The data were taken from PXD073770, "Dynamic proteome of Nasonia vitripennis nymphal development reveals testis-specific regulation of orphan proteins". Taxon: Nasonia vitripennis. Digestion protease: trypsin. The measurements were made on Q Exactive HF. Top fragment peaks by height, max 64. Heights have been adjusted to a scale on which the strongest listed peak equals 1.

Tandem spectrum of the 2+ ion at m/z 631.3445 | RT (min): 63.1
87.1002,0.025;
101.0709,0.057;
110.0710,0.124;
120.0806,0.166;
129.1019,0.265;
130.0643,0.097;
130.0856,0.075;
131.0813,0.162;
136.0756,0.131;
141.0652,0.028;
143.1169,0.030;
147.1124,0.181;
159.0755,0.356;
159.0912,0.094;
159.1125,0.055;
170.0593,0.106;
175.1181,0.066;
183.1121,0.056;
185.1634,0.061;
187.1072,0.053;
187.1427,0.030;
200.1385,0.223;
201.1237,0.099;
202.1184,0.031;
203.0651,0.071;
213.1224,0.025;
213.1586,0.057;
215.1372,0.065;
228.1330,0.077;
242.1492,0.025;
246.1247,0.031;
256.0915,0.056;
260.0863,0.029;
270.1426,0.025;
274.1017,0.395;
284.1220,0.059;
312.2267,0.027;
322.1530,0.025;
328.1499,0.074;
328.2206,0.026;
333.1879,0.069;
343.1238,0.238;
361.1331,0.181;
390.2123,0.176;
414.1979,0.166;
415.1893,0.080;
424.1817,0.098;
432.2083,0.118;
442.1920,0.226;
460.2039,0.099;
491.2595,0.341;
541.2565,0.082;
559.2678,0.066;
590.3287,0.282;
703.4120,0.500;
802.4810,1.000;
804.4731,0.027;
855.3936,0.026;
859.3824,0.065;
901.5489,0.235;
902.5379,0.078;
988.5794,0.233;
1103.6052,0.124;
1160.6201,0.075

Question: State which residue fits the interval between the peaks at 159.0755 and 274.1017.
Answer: The interval measures 115.0262 and matches aspartate (D), residue mass 115.0269.

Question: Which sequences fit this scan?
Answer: TGDSVVIVTGWK
Certainty: high

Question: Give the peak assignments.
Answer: 129.1019 y1-H2O+, 130.0856 y1-NH3+, 131.0813 a2+, 141.0652 b2-H2O+, 147.1124 y1+, 159.0755 b2+, 159.0912 imm W, 159.1125 int(SV-CO), 183.1121 int(VT-H2O), 185.1634 int(VI-CO), 187.1072 int(SV), 201.1237 int(VT), 203.0651 int(DS), 213.1586 int(VI), 256.0915 b3-H2O+, 260.0863 int(GDS), 274.1017 b3+, 312.2267 int(VVI), 333.1879 y2+, 343.1238 b4-H2O+, 361.1331 b4+, 390.2123 y3+, 432.2083 a5+, 442.1920 b5-H2O+, 460.2039 b5+, 491.2595 y4+, 541.2565 b6-H2O+, 559.2678 b6+, 590.3287 y5+, 703.4120 y6+, 802.4810 y7+, 901.5489 y8+, 988.5794 y9+, 1103.6052 y10+, 1160.6201 y11+

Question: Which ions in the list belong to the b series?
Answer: b2, b3, b4, b5 and b6.

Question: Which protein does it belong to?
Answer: Pyruvate kinase (A0A7M7G204), residues 553 to 564; it is shared, with other genes numbering 2.